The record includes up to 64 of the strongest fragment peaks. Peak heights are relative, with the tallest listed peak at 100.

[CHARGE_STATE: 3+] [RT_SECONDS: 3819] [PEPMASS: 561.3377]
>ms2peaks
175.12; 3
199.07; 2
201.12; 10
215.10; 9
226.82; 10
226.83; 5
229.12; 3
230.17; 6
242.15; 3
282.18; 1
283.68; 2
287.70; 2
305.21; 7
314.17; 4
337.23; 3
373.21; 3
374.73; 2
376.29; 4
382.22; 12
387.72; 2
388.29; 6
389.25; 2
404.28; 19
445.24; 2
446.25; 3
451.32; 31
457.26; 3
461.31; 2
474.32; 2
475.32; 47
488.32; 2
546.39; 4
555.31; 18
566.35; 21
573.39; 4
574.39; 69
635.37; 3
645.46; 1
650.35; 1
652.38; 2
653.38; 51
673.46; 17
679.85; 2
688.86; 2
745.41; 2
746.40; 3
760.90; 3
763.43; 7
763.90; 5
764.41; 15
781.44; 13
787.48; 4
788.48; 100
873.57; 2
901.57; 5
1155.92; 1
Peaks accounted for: y1 at 451.32, y2 at 566.35, y2(2+) at 283.68, y3 at 653.38, y4 at 781.44, b1 at 404.28, b2 at 475.32, b3 at 574.39, b4 at 673.46, b5 at 788.48, b6 at 901.57, y3-18 at 635.37, y4-18 at 763.43, y4-17 at 764.41, y4-18(2+) at 382.22, a1 at 376.29, a3 at 546.39, a4 at 645.46, a6 at 873.57, internal DI-28 at 201.12, internal VD at 215.10, internal DI at 229.12, internal IQ at 242.15, internal VVD at 314.17, intact tag at 305.21
Putative IDs:
1. [TMTpro]-VAVVDIQSDK[TMTpro] - 99%
PTMs: a TMTpro tag on the N-terminus and a TMTpro tag on K10; Theoretical neutral mass: 1680.9907 Da; Error: +0.3 ppm; Share of listed intensity explained: 81%; Backbone bonds with an ion: 9 of 9

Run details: Cleavage enzyme: trypsin. Analysis was carried out on Orbitrap Fusion Lumos.